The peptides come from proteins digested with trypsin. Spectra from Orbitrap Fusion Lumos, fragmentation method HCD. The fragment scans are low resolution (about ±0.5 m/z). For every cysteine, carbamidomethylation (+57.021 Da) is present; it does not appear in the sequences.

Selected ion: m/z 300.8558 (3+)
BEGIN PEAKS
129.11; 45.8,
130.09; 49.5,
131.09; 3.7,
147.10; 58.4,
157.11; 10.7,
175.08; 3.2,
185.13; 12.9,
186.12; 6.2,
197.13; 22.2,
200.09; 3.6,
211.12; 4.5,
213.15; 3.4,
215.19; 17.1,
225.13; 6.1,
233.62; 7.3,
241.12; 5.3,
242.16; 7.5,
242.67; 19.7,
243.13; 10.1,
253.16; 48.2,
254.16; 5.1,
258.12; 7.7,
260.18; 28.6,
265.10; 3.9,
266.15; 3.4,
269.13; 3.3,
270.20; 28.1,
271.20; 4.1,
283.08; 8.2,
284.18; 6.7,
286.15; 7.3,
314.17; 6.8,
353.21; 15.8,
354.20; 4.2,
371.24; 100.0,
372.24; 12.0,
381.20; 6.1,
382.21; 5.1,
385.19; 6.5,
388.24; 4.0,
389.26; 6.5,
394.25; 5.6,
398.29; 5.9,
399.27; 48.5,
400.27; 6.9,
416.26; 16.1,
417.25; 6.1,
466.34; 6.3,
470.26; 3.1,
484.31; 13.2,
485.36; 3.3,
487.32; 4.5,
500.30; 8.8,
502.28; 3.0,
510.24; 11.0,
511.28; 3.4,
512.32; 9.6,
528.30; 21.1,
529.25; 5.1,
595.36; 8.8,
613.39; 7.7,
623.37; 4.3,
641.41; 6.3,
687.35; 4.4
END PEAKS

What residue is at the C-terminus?
The residue is lysine (K).

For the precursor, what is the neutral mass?
In daltons, 899.546, from (m/z − 1.00728) × 3.

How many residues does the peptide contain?
Length: 7 residues.

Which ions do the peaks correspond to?
147.10 → y1 +K
260.18 → y2 +L
389.26 → y3 +E
502.28 → y4 +I
394.25 → y6(2+) +RE
270.20 → b2 +LR
399.27 → b3 +E
512.32 → b4 +I
641.41 → b5 +E
129.11 → y1-H2O
130.09 → y1-NH3
242.67 → y4-H2O(2+)
253.16 → b2-NH3
381.20 → b3-H2O
623.37 → b5-H2O
371.24 → a3
484.31 → y4-H2O or a4
400.27 → b3 13C

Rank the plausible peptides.
LREIELK
Posterior probability: 90%
Runners-up: EEIIRLK [5%]
More than one sequence is compatible with the scan.

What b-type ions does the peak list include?
b2, b3, b4 and b5.

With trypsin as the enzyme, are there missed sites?
Missed cleavage count: 1; located after R2.

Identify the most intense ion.
mz=371.24; ion=a3; description=the first 3 residues (LRE), charge 1+, minus CO

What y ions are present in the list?
y1, y2, y3, y4 and y6.